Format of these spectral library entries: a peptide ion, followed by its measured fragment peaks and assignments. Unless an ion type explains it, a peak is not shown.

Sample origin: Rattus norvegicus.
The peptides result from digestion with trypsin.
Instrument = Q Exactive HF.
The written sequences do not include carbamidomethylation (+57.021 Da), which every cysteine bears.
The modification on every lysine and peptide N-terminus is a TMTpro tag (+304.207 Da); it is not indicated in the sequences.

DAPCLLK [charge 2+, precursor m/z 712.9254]
305.215 125 cleaved tag
371.175 36 internal PCL
420.242 336 b1+
451.320 374 y1+
463.284 62 a2+
484.259 27 internal PCLL
491.279 226 b2+
564.404 123 y2+
588.331 19 b3+
677.488 80 y3+
703.922 17 prec-H2O++
720.367 32 a4+
748.363 122 b4+
833.451 75 a5+
837.519 39 y4+
861.446 183 b5+
934.572 357 y5+
946.536 33 a6+
974.530 185 b6+
1005.610 214 y6+
1424.844 999 prec+
Reliability: 0.99

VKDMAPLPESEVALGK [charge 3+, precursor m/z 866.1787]
305.215 75 cleaved tag
314.135 54 internal PES
316.150 20 internal SEV
376.288 36 a1+
404.283 108 b1+
443.178 104 internal PESE
451.320 155 y1+
508.342 503 y2+
542.246 56 internal PESEV
613.283 63 internal PESEVA
621.426 330 y3+
692.463 448 y4+
750.415 20 internal KDMA
791.531 174 y5+
836.585 50 b2+
920.575 60 y6+
951.613 291 b3+
1007.610 114 y7+
1082.654 331 b4+
1125.696 105 a5+
1136.651 51 y8+
1153.691 999 b5+
1215.691 31 y9-H2O+
1233.703 436 y9+
1443.841 105 y11+
1645.917 25 y13+
1958.091 22 b13-H2O+
Reliability: 0.99

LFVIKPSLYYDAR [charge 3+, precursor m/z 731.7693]
112.087 15 imm R-NH3
120.081 36 imm F
136.076 52 imm Y
158.092 39 y1-NH3+
175.119 155 y1+
229.130 53 y2-NH3+
246.156 999 y2+
298.176 19 internal PSL
305.214 129 cleaved tag
344.156 16 y5++
361.183 25 y3+
390.304 76 a1+
418.299 235 b1+
461.239 18 internal PSLY
524.247 23 y4+
537.372 17 a2+
546.393 18 internal IK
565.367 200 b2+
636.439 31 a3+
664.435 235 b3+
687.310 52 y5+
739.331 25 internal PSLYYD
777.519 189 b4+
792.530 43 internal FVIK
800.394 38 y6+
887.426 43 y7+
966.472 18 y8-H2O+
967.451 23 y8-NH3+
984.479 715 y8+
1181.827 36 a5+
1209.821 349 b5+
1393.906 52 b7+
1416.782 230 y9+
1478.995 40 a8+
1488.976 21 b8-H2O+
1506.991 83 b8+
1529.864 260 y10+
1628.933 148 y11+
1642.060 34 a9+
1670.053 64 b9+
1776.001 236 y12+
1948.144 332 b11+
Reliability: 0.99

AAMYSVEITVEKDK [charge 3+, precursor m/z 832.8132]
136.076 143 imm Y
305.215 655 cleaved tag
348.257 158 a1+
376.252 427 b1+
447.289 432 b2+
451.320 999 y1+
566.347 279 y2+
578.329 512 b3+
741.393 451 b4+
810.414 356 b5-H2O+
828.425 563 b5+
909.480 230 b6-H2O+
927.492 337 b6+
998.649 401 y3+
1056.534 839 b7+
1127.693 526 y4+
1226.761 366 y5+
1327.810 622 y6+
1351.730 109 b10-H2O+
1440.896 351 y7+
1569.939 273 y8+
1669.011 116 y9+
1756.033 159 y10+
Reliability: 0.99

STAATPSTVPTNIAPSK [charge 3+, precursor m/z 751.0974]
141.102 13 internal AP-CO
157.097 10 internal PS-CO
167.081 29 internal PS-H2O
169.097 15 internal AP
171.113 23 internal TP-CO
181.097 34 internal TP-H2O
185.092 16 internal PS
199.108 39 internal TP
200.139 30 internal NI-CO
216.098 12 internal TN
228.134 28 internal NI
268.129 128 internal TPS-H2O
286.140 13 internal TPS
295.140 100 internal PTN-H2O
299.171 14 internal NIA
305.215 28 cleaved tag
313.151 188 internal PTN
392.247 33 b1+
426.235 136 internal PTNI
451.320 117 y1+
493.295 28 b2+
497.272 59 internal PTNIA
536.342 19 a3+
538.352 113 y2+
564.331 104 b3+
566.338 12 y8++
607.374 18 a4+
617.394 22 y3-H2O+
635.368 225 b4+
635.405 999 y3+
706.442 470 y4+
708.421 41 a5+
718.406 135 b5-H2O+
736.416 964 b5+
815.459 38 b6-H2O+
819.526 42 y5+
833.469 22 b6+
902.491 30 b7-H2O+
920.502 71 b7+
933.569 28 y6+
993.553 25 a8+
1003.538 262 b8-H2O+
1021.549 183 b8+
1034.619 18 y7+
1092.623 45 a9+
1102.607 196 b9-H2O+
1114.645 30 y8-NH3+
1120.618 266 b9+
1131.670 147 y8+
1545.851 22 b13+
Reliability: 0.99